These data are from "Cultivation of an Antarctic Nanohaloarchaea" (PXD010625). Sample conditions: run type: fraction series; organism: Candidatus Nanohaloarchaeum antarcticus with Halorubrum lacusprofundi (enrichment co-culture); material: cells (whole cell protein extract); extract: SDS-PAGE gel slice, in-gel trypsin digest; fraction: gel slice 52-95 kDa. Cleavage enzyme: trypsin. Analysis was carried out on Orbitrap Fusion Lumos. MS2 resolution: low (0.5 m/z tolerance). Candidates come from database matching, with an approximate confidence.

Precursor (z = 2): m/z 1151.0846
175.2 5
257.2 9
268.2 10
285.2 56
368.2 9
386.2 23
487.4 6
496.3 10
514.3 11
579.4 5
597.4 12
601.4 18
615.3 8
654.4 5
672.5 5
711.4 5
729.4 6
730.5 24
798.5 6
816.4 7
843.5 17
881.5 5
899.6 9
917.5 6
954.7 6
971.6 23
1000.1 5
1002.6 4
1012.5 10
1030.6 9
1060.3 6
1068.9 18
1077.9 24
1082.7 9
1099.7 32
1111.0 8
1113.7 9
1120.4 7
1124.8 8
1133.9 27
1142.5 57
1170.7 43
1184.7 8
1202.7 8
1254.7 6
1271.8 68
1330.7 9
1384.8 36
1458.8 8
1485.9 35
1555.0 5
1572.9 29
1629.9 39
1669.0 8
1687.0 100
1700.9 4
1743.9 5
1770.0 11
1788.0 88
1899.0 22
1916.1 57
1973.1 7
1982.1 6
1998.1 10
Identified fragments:
mz,ion
1687.0,y16+
1788.0,y17+
1271.8,y11+
1142.5,precursor-H2O++
1916.1,y18+
285.2,b2+
1170.7,y10+
1629.9,y15+
1384.8,y12+
1485.9,y13+
1099.7,y9+
1572.9,y14+
730.5,y6+
1077.9,y20++
971.6,y8+
386.2,b3+
1899.0,y18-NH3+
601.4,y5+
843.5,y7+
597.4,b5-H2O+
1770.0,y17-H2O+
514.3,b4+
268.2,b2-NH3+
1012.5,b10-H2O+
496.3,b4-H2O+
1082.7,y9-NH3+
1113.7,b11-H2O+
368.2,b3-H2O+
1030.6,b10+
899.6,b9-H2O+
257.2,a2+
1330.7,b13+
1458.8,b14+
1202.7,b12+
615.3,b5+
1669.0,y16-H2O+
1184.7,b12-H2O+
816.4,b8+
798.5,b8-H2O+
729.4,b7+
954.7,y8-NH3+
1254.7,y11-NH3+
487.4,y4+
917.5,b9+
654.4,b6-H2O+
1000.1,y19-H2O++
175.2,y1+
711.4,b7-H2O+
672.5,b6+
1002.6,a10+
1700.9,b16+
Peptide: FHTQTGGSTLTAQQIENNVVR, 99%
Mods: none; Calculated monoisotopic mass: 2300.1509 Da; Bond coverage: 18 of 20; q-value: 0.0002; Observed mass: 2300.155 Da; Order not shown by the fragments: N18-V20